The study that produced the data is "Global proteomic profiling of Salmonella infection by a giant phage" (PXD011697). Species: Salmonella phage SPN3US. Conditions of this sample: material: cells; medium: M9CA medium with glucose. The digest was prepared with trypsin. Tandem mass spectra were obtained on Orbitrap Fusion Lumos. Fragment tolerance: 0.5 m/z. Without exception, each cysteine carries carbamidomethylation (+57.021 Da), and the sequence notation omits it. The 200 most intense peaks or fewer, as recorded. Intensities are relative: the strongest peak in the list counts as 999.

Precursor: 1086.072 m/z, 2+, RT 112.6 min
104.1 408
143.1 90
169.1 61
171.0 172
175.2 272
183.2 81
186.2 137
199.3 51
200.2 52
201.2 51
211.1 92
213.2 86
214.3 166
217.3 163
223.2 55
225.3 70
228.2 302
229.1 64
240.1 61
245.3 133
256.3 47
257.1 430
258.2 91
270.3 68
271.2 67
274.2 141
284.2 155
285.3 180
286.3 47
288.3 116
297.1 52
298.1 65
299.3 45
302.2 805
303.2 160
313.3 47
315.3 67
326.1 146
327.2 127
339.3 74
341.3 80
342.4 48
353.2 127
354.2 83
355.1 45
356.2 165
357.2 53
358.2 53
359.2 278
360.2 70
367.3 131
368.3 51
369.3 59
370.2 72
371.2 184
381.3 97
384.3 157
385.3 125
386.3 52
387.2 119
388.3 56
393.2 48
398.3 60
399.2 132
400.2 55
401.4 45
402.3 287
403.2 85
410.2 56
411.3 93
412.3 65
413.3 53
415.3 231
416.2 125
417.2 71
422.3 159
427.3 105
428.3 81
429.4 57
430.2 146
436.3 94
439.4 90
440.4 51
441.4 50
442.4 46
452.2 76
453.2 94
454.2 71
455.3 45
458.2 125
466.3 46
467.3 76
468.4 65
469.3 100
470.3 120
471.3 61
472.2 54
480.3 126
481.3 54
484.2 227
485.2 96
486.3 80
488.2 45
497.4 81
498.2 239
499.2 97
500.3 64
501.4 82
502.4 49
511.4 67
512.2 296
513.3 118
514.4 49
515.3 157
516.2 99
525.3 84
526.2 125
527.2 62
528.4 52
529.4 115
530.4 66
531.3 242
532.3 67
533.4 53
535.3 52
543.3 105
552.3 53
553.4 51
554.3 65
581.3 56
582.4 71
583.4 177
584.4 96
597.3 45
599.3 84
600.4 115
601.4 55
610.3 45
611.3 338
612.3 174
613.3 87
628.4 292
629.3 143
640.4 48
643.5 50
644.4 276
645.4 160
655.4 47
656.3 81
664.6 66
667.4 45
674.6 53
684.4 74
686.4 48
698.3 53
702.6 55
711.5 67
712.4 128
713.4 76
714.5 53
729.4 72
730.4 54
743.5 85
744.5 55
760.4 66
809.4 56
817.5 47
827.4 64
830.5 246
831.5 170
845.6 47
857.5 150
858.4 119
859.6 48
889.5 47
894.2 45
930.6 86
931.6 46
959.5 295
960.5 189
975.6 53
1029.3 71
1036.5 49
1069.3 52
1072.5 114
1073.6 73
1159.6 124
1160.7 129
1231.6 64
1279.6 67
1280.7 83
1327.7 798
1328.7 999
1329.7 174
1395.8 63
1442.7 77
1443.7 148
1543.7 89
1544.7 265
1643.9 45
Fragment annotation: 175.2 is y1 | 288.3 is y2 | 402.3 is y3 | 531.3 is y4 | 644.4 is y5 | 743.5 is y6 | 830.5 is y7 | 959.5 is y8 | 1072.5 is y9 | 1159.6 is y10 | 1327.7 is y12 | 1543.7 is y14 | 171.0 is b2 | 302.2 is b3 | 415.3 is b4 | 529.4 is b5 | 628.4 is b6 | 729.4 is b7 | 270.3 is y2-H2O | 384.3 is y3-H2O | 284.2 is b3-H2O | 511.4 is b5-H2O | 512.2 is b5-NH3 | 610.3 is b6-H2O | 611.3 is b6-NH3 | 711.5 is b7-H2O | 712.4 is b7-NH3 | 827.4 is b8-NH3 | 143.1 is a2 | 274.2 is a3 | 387.2 is a4 | 501.4 is a5 | 600.4 is a6 | 104.1 is immonium M | 403.2 is y3 isotope | 532.3 is y4 isotope | 612.3 is b6-NH3 isotope | 629.3 is b6 isotope | 713.4 is b7-NH3 isotope | 831.5 is y7 isotope | 960.5 is y8 isotope | 1073.6 is y9 isotope
Candidates, best first:
1. GLMLNVTDPASIESVLENIR (confident, 99%)
Matched intensity: 35%
Backbone bonds with an ion: 17 of 19
Observed mass: 2170.129 Da
Order not fixed by the main ion series: G1-L2, P9-A10